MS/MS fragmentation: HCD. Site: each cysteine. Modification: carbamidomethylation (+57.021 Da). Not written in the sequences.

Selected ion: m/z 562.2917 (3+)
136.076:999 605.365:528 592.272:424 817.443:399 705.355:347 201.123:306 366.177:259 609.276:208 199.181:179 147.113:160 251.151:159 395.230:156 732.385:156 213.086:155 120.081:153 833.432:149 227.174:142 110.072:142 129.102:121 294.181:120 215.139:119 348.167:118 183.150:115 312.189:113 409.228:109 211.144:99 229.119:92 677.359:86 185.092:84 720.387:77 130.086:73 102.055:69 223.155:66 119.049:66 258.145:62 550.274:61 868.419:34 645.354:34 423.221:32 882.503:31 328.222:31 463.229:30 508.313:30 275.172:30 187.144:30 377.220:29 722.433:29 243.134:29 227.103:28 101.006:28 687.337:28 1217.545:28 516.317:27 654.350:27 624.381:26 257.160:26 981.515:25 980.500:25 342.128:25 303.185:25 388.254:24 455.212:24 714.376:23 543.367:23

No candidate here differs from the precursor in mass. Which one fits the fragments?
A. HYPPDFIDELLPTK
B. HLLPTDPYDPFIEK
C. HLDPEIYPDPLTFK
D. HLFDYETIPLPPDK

HLDPEIYPDPLTFK, option C.

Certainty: 99%
What each peak is:
m/z 147.113: y1
m/z 294.181: y2
m/z 395.230: y3
m/z 508.313: y4
m/z 605.365: y5
m/z 303.185: y5^2+
m/z 720.387: y6
m/z 817.443: y7
m/z 409.228: y7^2+
m/z 980.500: y8
m/z 251.151: b2
m/z 366.177: b3
m/z 463.229: b4
m/z 592.272: b5
m/z 705.355: b6
m/z 868.419: b7
m/z 129.102: y1-18
m/z 130.086: y1-17
m/z 377.220: y3-18
m/z 348.167: b3-18
m/z 223.155: a2
m/z 677.359: a6
m/z 183.150: PL-28 internal
m/z 185.092: DP-28 internal
m/z 187.144: LT-28 internal
m/z 201.123: LD-28 internal
m/z 211.144: PL internal
m/z 213.086: DP internal
m/z 215.139: LT internal
m/z 227.103: PE internal
m/z 229.119: LD internal
m/z 243.134: EI internal
m/z 312.189: PLT internal
m/z 342.128: DPE internal
m/z 423.221: PDPL internal
m/z 455.212: LDPE internal
m/z 102.055: imm. E
m/z 110.072: imm. H
m/z 120.081: imm. F
m/z 136.076: imm. Y